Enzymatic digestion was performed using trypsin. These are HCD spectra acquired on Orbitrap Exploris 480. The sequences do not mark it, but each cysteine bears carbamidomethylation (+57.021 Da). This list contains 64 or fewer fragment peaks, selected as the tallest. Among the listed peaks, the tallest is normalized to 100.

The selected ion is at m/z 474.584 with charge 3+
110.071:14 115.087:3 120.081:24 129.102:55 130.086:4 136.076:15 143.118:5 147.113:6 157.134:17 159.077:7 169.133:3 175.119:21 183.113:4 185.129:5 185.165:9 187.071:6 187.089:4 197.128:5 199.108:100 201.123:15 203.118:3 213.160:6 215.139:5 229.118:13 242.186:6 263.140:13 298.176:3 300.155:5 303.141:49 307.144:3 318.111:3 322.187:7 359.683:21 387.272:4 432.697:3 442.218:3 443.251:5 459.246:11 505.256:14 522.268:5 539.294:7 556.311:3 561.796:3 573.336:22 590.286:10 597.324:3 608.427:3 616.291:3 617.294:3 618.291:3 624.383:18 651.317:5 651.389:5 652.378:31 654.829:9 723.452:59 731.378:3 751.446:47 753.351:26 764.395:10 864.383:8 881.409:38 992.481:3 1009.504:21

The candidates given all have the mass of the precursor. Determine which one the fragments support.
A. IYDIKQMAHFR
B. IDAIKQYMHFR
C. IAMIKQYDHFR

B
Count of matched b and y ions: 5 for A, 12 for B and 5 for C.

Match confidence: secure
Fragment assignments: imm(H) (110.07) | imm(F) (120.08) | imm(Y) (136.08) | y1 (175.12) | a2 (201.12) | b2 (229.12) | b3 (300.16) | y2 (322.19) | y6-NH3++ (432.70) | y3-NH3 (442.22) | y3 (459.25) | y7++ (505.26) | y8++ (561.80) | y4 (590.29) | y10++ (654.83) | y5 (753.35) | y6-NH3 (864.38) | y6 (881.41) | y7-NH3 (992.48) | y7 (1009.50)